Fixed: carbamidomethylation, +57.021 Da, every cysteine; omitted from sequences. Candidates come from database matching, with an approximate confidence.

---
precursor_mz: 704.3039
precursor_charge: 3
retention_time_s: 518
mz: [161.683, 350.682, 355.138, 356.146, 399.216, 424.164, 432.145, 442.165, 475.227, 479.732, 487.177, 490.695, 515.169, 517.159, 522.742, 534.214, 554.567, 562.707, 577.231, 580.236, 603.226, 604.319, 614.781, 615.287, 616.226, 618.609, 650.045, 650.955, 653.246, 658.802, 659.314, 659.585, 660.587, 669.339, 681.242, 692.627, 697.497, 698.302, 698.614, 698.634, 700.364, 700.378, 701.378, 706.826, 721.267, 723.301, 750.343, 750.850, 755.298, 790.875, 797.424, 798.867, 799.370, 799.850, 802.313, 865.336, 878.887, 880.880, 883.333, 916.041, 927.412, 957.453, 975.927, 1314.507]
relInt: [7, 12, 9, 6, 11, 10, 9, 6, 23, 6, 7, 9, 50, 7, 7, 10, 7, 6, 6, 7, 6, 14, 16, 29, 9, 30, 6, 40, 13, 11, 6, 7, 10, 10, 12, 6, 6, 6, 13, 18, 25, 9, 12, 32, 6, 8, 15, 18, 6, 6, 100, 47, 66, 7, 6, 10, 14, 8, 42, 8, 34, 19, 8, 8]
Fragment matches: {"y4": 475.227, "y6": 700.378, "y7": 797.424, "y7^2": 399.216, "y8": 957.453, "y9^2": 522.742, "y11^2": 614.781, "y13^2": 706.826, "y14^2": 750.343, "y15^2": 798.867, "y16^2": 878.887, "y17^2": 927.412, "y17^3": 618.609, "y18^2": 975.927, "y18^3": 650.955, "b3": 355.138, "b4": 515.169, "b8": 883.333, "b6-18": 681.242, "a4": 487.177, "prec-18^3": 698.302, "prec-17^3": 698.634, "y14^2 13C": 750.850, "y15^2 13C": 799.370}
Candidates, best first: {"CPPCPSPSPSSCPPKPCAK": "confident, 99%"}
PTMs: only the fixed ones | Elemental formula: C87H139N25O28S4 | Order not shown by the fragments: P7-S8, P9-S10, P14-K15, P16-K19

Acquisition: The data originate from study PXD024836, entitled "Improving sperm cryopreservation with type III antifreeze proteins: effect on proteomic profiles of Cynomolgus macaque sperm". The protein sample was treated with trypsin for digestion. MS/MS acquired on timsTOF Pro.